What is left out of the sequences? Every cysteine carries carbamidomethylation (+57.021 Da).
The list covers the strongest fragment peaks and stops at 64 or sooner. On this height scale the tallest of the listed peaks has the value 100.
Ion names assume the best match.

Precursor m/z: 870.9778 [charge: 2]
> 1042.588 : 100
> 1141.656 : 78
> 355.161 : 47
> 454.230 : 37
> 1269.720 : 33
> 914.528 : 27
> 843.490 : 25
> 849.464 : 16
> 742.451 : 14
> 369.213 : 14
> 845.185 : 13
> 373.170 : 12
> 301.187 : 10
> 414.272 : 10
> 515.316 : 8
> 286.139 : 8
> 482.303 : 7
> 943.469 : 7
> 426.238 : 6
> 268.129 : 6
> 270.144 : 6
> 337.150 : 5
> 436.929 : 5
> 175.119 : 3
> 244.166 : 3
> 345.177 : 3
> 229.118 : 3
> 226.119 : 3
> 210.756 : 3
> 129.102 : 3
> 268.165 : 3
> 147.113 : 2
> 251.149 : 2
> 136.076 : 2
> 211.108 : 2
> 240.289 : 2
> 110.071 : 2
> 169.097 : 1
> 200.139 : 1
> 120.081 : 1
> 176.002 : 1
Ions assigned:
129.102 y1-H2O
147.113 y1
211.108 b2-H2O
229.118 b2
244.166 y2
268.129 b3-H2O
268.165 internal LGP
286.139 b3
301.187 y3
345.177 a4
355.161 b4-H2O
369.213 internal TLGP
373.170 b4
414.272 y4
454.230 b5-H2O
515.316 y5
742.451 y7
843.490 y8
914.528 y9
1042.588 y10
1141.656 y11
1269.720 y12
Hits:
1) (+27.99)-VTGSVQVQATNLTLGPK (confidence 90%)
Intensity explained: 84% | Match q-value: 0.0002 | Protein: Uncharacterized protein (CHLRE_01g013700v5, A8HPF4) | Residues: 256-272 | Taxon: Chlamydomonas reinhardtii | Order taken from the database: V1-T2, N11-L12

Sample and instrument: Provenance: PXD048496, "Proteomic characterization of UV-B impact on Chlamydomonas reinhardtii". The sample was taken from Chlamydomonas reinhardtii. Conditions of this sample: material: cells, membrane-enriched pellet; treatment: control (UV-B blocked); time: 16 h; medium: High Salt Medium. Peptides were produced with trypsin as the protease. Analysis was carried out on Q Exactive HF.